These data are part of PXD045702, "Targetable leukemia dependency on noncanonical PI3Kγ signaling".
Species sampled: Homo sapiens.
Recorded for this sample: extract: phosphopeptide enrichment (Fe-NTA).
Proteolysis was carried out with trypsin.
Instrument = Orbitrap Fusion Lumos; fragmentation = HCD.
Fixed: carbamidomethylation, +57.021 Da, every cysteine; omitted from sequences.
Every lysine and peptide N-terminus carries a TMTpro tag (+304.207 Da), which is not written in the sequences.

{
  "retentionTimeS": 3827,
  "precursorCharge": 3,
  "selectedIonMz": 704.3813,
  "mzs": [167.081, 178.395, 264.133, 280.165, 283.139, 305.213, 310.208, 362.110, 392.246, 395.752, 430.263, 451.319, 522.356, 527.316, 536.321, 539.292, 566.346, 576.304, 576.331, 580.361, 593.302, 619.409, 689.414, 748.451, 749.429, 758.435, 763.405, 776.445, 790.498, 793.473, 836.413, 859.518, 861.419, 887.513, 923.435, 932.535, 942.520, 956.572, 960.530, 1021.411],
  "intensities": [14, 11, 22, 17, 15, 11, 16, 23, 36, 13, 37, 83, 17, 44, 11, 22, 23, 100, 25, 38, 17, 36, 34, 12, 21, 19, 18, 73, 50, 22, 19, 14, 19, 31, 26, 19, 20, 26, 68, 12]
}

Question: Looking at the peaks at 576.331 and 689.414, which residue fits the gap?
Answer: The spacing comes out at 113.083. That corresponds to leucine or isoleucine (L/I), residue mass 113.084.

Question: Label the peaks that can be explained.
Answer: [(451.319, "y1 +K"), (580.361, "y2 +E"), (790.498, "y4 +PL"), (395.752, "y4 2+"), (576.304, "y7 2+ +PPS(ph)"), (392.246, "b1 +S"), (576.331, "b3 +PS"), (689.414, "b4 +L"), (776.445, "b5 +S"), (960.530, "b7 +PS"), (859.518, "y5-H3PO4"), (430.263, "y5-H3PO4 2+"), (956.572, "y6-H3PO4"), (527.316, "y7-H3PO4 2+"), (758.435, "b5-H2O"), (942.520, "b7-H2O"), (748.451, "a5"), (932.535, "a7"), (362.110, "internal PPS(ph)"), (305.213, "whole tag")]

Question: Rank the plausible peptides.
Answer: SPSLSPSPPS(ph)PLEK (prob. 99%)

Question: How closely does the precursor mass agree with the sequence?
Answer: Theory gives m/z 704.3809; the error is then +0.6 ppm.

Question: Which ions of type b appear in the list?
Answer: b1, b3, b4, b5 and b7.

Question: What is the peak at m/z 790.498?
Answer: The peak at m/z 790.498 is the ion y4, which here means the last 4 residues (PLEK), charge 1+.